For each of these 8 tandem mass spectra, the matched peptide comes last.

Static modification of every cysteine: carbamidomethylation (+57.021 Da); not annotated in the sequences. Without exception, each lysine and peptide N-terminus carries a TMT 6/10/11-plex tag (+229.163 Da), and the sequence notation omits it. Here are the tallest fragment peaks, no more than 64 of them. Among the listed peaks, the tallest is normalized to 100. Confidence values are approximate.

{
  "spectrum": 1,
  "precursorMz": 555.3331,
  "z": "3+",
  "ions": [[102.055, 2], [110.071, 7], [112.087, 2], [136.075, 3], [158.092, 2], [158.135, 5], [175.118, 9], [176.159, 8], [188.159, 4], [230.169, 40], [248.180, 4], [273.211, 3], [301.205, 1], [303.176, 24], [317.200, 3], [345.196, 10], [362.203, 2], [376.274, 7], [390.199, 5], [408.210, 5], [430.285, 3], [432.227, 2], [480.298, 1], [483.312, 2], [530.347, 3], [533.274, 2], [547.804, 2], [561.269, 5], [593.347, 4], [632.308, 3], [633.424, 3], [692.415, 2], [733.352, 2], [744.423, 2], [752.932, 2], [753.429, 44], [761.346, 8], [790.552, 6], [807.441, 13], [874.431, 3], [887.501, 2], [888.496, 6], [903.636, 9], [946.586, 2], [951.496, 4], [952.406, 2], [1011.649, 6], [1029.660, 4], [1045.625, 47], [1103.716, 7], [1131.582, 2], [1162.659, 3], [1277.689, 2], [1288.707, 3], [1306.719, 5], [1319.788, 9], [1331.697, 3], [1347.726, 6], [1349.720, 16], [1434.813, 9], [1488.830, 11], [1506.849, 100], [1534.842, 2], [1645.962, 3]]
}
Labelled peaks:
| m/z | ion |
|---|---|
| 376.274 | y1 +K |
| 790.552 | y3 +GK |
| 903.636 | y4 +L |
| 1103.716 | y6 +AE |
| 1319.788 | y8 +SE |
| 345.196 | b1 +D |
| 432.227 | b2 +S |
| 561.269 | b3 +E |
| 632.308 | b4 +A |
| 761.346 | b5 +E |
| 874.431 | b6 +L |
| 1288.707 | b8 +GK |
| 317.200 | a1 |
| 533.274 | a3 |
| 733.352 | a5 |
| 102.055 | immonium E |
| 230.169 | cleaved tag |
First choice: DSEAELGKK
P(correct): 90%
PTMs: only the fixed ones; Bond coverage: 7 of 8; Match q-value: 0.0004; Stretches of unproven order: G7-K8

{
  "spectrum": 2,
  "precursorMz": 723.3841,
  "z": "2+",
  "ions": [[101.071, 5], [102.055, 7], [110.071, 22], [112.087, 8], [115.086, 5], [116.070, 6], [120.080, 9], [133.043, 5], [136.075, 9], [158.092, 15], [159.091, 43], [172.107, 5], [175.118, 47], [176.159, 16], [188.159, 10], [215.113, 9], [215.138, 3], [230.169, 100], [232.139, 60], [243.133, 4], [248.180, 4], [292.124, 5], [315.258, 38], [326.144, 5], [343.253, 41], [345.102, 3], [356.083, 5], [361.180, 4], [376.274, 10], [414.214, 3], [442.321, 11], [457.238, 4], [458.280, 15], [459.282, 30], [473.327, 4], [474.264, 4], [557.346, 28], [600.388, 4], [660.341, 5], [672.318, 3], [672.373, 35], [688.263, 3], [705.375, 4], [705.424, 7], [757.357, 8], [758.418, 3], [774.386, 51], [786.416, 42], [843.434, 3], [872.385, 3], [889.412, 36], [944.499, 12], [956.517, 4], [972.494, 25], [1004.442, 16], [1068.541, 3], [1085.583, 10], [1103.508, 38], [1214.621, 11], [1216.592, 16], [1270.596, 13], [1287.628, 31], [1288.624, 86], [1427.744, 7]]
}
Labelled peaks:
| m/z | ion |
|---|---|
| 175.118 | y1 +R |
| 232.139 | y2 +G |
| 361.180 | y3 +E |
| 474.264 | y4 +L |
| 660.341 | y5 +W |
| 774.386 | y6 +N |
| 889.412 | y7 +D |
| 1004.442 | y8 +D |
| 1103.508 | y9 +V |
| 343.253 | b1 +I |
| 442.321 | b2 +V |
| 557.346 | b3 +D |
| 672.373 | b4 +D |
| 786.416 | b5 +N |
| 972.494 | b6 +W |
| 1085.583 | b7 +L |
| 1214.621 | b8 +E |
| 158.092 | y1-NH3 |
| 215.113 | y2-NH3 |
| 457.238 | y4-NH3 |
| 757.357 | y6-NH3 |
| 872.385 | y7-NH3 |
| 315.258 | a1 |
| 758.418 | a5 |
| 944.499 | a6 |
| 215.138 | internal LE-CO |
| 243.133 | internal LE |
| 345.102 | internal DDN |
| 414.214 | internal NWL |
| 102.055 | immonium E |
| 112.087 | immonium R-NH3 |
| 159.091 | immonium W |
| 230.169 | cleaved tag |
First choice: IVDDNWLEGR
P(correct): 99%
PTMs: only the fixed ones; Bond coverage: 9 of 9; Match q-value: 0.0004; Stretches of unproven order: none

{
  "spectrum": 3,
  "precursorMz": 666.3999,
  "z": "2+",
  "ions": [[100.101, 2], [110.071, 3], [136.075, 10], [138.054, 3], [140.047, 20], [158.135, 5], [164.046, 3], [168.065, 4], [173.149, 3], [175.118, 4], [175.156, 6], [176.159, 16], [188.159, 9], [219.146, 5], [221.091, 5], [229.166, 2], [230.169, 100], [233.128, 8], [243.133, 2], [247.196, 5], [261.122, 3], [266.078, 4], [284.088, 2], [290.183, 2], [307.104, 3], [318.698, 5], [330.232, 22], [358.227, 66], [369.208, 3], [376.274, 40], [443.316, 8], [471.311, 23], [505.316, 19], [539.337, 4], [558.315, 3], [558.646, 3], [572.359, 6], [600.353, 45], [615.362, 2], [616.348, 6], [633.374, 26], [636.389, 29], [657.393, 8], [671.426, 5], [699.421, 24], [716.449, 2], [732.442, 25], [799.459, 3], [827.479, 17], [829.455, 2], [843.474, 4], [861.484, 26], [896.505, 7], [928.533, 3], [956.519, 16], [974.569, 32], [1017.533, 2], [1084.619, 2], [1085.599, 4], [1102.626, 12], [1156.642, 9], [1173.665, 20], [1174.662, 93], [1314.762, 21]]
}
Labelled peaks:
| m/z | ion |
|---|---|
| 376.274 | y1 +K |
| 505.316 | y2 +E |
| 633.374 | y3 +Q |
| 732.442 | y4 +V |
| 861.484 | y5 +E |
| 974.569 | y6 +I |
| 358.227 | b1 +Q |
| 471.311 | b2 +I |
| 600.353 | b3 +E |
| 699.421 | b4 +V |
| 827.479 | b5 +Q |
| 956.519 | b6 +E |
| 615.362 | y3-H2O |
| 616.348 | y3-NH3 |
| 843.474 | y5-H2O |
| 330.232 | a1 |
| 443.316 | a2 |
| 572.359 | a3 |
| 671.426 | a4 |
| 657.393 | parent-H2O 2+ |
| 243.133 | internal IE |
| 230.169 | cleaved tag |
First choice: QIEVQEK
P(correct): 99%
PTMs: only the fixed ones; Bond coverage: 6 of 6; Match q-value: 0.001; Stretches of unproven order: none

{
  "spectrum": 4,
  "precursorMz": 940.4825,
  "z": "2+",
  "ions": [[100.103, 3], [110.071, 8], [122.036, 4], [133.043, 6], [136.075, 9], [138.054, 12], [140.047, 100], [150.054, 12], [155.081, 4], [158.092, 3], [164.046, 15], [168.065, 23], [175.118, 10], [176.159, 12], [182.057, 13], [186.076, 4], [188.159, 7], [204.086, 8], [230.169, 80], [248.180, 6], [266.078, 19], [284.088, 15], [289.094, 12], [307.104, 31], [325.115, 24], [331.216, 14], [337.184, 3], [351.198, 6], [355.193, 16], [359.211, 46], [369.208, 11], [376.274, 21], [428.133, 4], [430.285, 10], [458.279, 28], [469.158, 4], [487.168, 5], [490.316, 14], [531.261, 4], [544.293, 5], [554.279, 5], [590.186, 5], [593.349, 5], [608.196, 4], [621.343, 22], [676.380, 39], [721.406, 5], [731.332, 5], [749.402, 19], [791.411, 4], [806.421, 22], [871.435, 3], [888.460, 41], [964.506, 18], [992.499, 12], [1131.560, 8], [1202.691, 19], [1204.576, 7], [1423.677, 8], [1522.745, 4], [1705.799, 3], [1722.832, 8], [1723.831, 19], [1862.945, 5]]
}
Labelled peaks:
| m/z | ion |
|---|---|
| 376.274 | y1 +K |
| 490.316 | y2 +N |
| 676.380 | y4 +GE |
| 791.411 | y5 +D |
| 888.460 | y6 +P |
| 1131.560 | y8 +GW |
| 359.211 | b1 +E |
| 458.279 | b2 +V |
| 621.343 | b3 +Y |
| 749.402 | b4 +Q |
| 806.421 | b5 +G |
| 992.499 | b6 +W |
| 1204.576 | b8 +PD |
| 871.435 | y6-NH3 |
| 331.216 | a1 |
| 430.285 | a2 |
| 593.349 | a3 |
| 721.406 | a4 |
| 964.506 | a6 |
| 136.075 | immonium Y |
| 230.169 | cleaved tag |
First choice: EVYQGWPDGENK
P(correct): 99%
PTMs: only the fixed ones; Bond coverage: 10 of 11; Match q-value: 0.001; Stretches of unproven order: G9-E10

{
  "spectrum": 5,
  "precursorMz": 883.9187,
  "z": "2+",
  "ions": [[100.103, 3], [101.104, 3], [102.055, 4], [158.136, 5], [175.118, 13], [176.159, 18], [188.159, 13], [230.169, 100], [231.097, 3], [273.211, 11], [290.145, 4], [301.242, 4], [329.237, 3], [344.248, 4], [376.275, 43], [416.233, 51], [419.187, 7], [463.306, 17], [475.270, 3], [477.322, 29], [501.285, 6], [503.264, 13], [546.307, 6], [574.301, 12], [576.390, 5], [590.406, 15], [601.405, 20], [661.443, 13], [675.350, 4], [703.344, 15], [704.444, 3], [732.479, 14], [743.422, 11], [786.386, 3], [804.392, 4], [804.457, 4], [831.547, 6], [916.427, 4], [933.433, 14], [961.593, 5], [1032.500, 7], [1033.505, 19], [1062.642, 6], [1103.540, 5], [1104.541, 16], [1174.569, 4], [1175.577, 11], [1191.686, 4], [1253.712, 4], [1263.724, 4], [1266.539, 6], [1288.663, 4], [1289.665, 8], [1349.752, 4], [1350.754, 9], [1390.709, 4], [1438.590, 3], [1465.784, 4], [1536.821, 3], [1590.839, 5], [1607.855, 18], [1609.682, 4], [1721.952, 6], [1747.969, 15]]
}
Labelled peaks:
| m/z | ion |
|---|---|
| 175.118 | y1 +R |
| 290.145 | y2 +D |
| 419.187 | y3 +E |
| 1266.539 | y10 |
| 1438.590 | y12 +GD |
| 329.237 | b1 +V |
| 501.285 | b3 +GD |
| 301.242 | a1 |
| 102.055 | immonium E |
| 230.169 | cleaved tag |
First choice: VGDTMNCLIDEDR
P(correct): 90%
PTMs: only the fixed ones; Bond coverage: 5 of 12; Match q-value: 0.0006; Stretches of unproven order: G2-D3, T4-D10

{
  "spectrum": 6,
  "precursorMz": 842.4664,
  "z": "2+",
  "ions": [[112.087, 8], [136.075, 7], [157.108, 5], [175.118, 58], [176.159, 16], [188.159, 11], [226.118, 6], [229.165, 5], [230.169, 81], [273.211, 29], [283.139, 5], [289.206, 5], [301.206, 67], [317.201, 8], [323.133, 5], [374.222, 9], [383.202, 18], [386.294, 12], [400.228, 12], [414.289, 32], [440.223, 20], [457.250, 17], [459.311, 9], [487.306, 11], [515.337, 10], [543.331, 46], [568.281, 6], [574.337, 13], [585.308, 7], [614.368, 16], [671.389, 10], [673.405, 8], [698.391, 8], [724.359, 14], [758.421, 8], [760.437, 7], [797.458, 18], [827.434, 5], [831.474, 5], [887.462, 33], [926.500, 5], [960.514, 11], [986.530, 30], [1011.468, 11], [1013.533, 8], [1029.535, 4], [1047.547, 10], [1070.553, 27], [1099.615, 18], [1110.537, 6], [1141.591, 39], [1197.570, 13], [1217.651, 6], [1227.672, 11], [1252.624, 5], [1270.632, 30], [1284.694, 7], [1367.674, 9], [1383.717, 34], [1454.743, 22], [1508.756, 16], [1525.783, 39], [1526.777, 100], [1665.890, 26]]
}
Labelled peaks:
| m/z | ion |
|---|---|
| 175.118 | y1 +R |
| 400.228 | y4 +PGA |
| 457.250 | y5 +G |
| 585.308 | y6 +Q |
| 698.391 | y7 +L |
| 797.458 | y8 +V |
| 926.500 | y9 +E |
| 1013.533 | y10 +S |
| 1070.553 | y11 +G |
| 1141.591 | y12 +A |
| 1270.632 | y13 +E |
| 1383.717 | y14 +L |
| 301.206 | b1 +A |
| 414.289 | b2 +L |
| 543.331 | b3 +E |
| 614.368 | b4 +A |
| 671.389 | b5 +G |
| 758.421 | b6 +S |
| 887.462 | b7 +E |
| 986.530 | b8 +V |
| 1099.615 | b9 +L |
| 1227.672 | b10 +Q |
| 1284.694 | b11 +G |
| 157.108 | y1-H2O |
| 383.202 | y4-NH3 |
| 440.223 | y5-NH3 |
| 568.281 | y6-NH3 |
| 1252.624 | y13-H2O |
| 273.211 | a1 |
| 386.294 | a2 |
| 515.337 | a3 |
| 226.118 | internal PGA |
| 283.139 | internal QGP |
| 112.087 | immonium R-NH3 |
| 230.169 | cleaved tag |
First choice: ALEAGSEVLQGPGAR
P(correct): 99%
PTMs: only the fixed ones; Bond coverage: 12 of 14; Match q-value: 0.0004; Stretches of unproven order: P12-A14

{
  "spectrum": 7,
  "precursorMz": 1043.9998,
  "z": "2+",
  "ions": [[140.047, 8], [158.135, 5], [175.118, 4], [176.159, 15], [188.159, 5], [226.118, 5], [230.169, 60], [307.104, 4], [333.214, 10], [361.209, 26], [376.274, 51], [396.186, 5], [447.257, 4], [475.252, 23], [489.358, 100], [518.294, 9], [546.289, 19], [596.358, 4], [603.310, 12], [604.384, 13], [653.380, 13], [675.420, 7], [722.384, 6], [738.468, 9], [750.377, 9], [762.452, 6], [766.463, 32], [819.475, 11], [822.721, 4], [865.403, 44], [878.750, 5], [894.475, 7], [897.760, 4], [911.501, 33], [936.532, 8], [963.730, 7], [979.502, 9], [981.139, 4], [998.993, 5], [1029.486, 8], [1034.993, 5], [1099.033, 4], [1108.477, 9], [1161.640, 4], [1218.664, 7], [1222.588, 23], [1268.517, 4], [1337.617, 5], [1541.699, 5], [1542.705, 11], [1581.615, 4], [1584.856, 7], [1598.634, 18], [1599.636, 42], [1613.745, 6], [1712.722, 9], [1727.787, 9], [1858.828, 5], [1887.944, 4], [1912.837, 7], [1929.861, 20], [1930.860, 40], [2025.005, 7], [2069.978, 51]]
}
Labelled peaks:
| m/z | ion |
|---|---|
| 376.274 | y1 +K |
| 489.358 | y2 +I |
| 604.384 | y3 +D |
| 675.420 | y4 +A |
| 762.452 | y5 +S |
| 819.475 | y6 +G |
| 979.502 | y7 +C |
| 1222.588 | y9 +NE |
| 1337.617 | y10 +D |
| 1541.699 | y12 +GF |
| 361.209 | b1 +M |
| 475.252 | b2 +N |
| 546.289 | b3 +A |
| 603.310 | b4 +G |
| 750.377 | b5 +F |
| 865.403 | b6 +D |
| 1268.517 | b9 +NEC |
| 1598.634 | b13 |
| 1581.615 | b13-NH3 |
| 333.214 | a1 |
| 447.257 | a2 |
| 518.294 | a3 |
| 722.384 | a5 |
| 1034.993 | parent-H2O 2+ |
| 230.169 | cleaved tag |
First choice: MNAGFDNECGSADIK
P(correct): 99%
PTMs: only the fixed ones; Bond coverage: 13 of 14; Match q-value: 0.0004; Stretches of unproven order: N7-E8

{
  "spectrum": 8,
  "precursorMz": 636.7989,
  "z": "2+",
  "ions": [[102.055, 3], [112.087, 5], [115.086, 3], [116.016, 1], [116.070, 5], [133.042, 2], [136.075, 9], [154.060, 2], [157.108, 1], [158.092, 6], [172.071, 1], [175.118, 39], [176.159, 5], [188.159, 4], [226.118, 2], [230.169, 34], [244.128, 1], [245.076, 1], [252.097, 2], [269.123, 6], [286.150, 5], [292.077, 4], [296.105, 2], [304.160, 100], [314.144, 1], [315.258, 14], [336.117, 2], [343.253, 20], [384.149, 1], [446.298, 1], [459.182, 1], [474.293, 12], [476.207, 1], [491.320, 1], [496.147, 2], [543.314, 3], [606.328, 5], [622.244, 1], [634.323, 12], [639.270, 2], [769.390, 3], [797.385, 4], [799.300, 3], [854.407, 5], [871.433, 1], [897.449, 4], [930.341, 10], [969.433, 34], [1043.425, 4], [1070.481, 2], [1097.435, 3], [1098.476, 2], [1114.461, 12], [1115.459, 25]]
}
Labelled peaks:
| m/z | ion |
|---|---|
| 175.118 | y1 +R |
| 304.160 | y2 +E |
| 476.207 | y4 +GD |
| 639.270 | y5 +Y |
| 799.300 | y6 +C |
| 930.341 | y7 +M |
| 343.253 | b1 +I |
| 474.293 | b2 +M |
| 634.323 | b3 +C |
| 797.385 | b4 +Y |
| 854.407 | b5 +G |
| 969.433 | b6 +D |
| 1098.476 | b7 +E |
| 157.108 | y1-H2O |
| 158.092 | y1-NH3 |
| 286.150 | y2-H2O |
| 459.182 | y4-NH3 |
| 622.244 | y5-NH3 |
| 315.258 | a1 |
| 446.298 | a2 |
| 606.328 | a3 |
| 769.390 | a4 |
| 1070.481 | a7 |
| 245.076 | internal DE |
| 292.077 | internal MC |
| 336.117 | internal YGD |
| 496.147 | internal CYGD |
| 102.055 | immonium E |
| 112.087 | immonium R-NH3 |
| 133.042 | immonium C(cam) |
| 136.075 | immonium Y |
| 230.169 | cleaved tag |
First choice: IMCYGDER
P(correct): 99%
PTMs: only the fixed ones; Bond coverage: 7 of 7; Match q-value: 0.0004; Stretches of unproven order: none

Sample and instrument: The sample derives from Nematostella vectensis. The digestion used trypsin. Data were collected on Q Exactive.